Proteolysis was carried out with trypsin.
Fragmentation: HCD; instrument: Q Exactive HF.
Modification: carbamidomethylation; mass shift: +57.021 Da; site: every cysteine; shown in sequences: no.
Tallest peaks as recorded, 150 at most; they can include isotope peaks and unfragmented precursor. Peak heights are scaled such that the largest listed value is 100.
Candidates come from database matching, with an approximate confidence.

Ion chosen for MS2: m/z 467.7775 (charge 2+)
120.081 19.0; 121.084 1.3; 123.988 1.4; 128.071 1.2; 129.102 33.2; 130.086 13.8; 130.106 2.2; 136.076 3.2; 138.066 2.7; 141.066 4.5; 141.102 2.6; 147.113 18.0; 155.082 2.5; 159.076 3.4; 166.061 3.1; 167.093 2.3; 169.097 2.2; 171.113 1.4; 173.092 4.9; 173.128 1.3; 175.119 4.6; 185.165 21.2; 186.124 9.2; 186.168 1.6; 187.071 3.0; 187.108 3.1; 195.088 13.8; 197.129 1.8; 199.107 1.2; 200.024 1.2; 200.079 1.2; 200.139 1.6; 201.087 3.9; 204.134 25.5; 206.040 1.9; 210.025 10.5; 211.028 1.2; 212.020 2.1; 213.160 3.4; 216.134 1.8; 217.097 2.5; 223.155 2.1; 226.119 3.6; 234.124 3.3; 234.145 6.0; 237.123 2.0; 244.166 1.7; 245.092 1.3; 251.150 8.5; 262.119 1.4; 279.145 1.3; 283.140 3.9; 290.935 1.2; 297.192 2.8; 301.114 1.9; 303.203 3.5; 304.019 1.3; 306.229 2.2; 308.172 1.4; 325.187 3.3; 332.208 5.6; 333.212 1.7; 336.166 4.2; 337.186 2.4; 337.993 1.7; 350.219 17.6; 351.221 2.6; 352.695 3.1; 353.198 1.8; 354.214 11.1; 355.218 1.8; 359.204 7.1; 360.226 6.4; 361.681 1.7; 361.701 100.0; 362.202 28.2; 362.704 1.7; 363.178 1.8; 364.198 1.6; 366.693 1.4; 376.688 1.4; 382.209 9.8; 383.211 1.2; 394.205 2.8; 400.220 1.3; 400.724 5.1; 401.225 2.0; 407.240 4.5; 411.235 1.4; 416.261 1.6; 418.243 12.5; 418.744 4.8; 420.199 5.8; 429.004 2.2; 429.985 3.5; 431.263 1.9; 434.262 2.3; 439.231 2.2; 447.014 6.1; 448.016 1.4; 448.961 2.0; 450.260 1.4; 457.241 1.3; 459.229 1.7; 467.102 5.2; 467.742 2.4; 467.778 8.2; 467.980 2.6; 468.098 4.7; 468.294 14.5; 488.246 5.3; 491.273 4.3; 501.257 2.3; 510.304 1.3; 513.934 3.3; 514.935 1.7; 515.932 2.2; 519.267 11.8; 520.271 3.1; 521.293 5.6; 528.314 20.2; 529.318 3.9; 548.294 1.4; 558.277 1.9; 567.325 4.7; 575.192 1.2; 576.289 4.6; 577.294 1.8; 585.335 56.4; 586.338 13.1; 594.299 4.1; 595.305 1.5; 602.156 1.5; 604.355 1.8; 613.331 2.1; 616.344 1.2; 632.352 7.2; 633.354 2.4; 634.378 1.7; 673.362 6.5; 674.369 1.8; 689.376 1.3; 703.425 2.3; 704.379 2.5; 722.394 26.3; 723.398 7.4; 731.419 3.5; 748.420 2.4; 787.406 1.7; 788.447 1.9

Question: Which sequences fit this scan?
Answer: VLHGPAGVGK
Confidence: 99%

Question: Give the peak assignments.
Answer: y1-H2O+ = 129.102; y1-NH3+ = 130.086; y1-H2O+ 13C = 130.106; internal PA-CO = 141.102; y1+ = 147.113; internal GP = 155.082; internal HG-CO = 167.093; internal PA = 169.097; a2+ = 185.165; y2-H2O+ = 186.124; a2+ 13C = 186.168; y2-NH3+ = 187.108; internal HG = 195.088; y2+ = 204.134; b2+ = 213.160; y5++ = 216.134; internal LH-CO = 223.155; internal GPA = 226.119; internal LH = 251.150; internal GPAG = 283.140; y3+ = 303.203; internal LHG = 308.172; internal PAGV = 325.187; b3-H2O+ = 332.208; b3-H2O+ 13C = 333.212; b3+ = 350.219; b3+ 13C = 351.221; y4+ = 360.226; y8++ = 361.701; y8++ 13C = 362.202; y8++ 13C2 = 362.704; internal HGPA = 363.178; internal PAGVG = 382.209; internal PAGVG 13C = 383.211; b4+ = 407.240; y9++ = 418.243; y9++ 13C = 418.744; y5+ = 431.263; prec++ = 467.778; y6+ = 528.314; y6+ 13C = 529.318; y7+ = 585.335; y7+ 13C = 586.338; a7+ = 604.355; b7+ = 632.352; b7+ 13C = 633.354; a8+ = 703.425; y8+ = 722.394; y8+ 13C = 723.398; b8+ = 731.419; b9+ = 788.447

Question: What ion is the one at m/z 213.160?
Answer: It is b2+ at m/z 213.160: the first 2 residues (VL), charge 1+.

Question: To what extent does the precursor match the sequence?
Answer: The calculated m/z equals 467.7771; accordingly, the error equals +0.9 ppm.

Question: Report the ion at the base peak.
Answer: The identity of the m/z 361.701 peak is y8++: the last 8 residues (HGPAGVGK), charge 2+.

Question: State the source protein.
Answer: NACHT, LRR and PYD domains-containing protein 7 (NLRP7, Q8WX94), residues 175 to 184.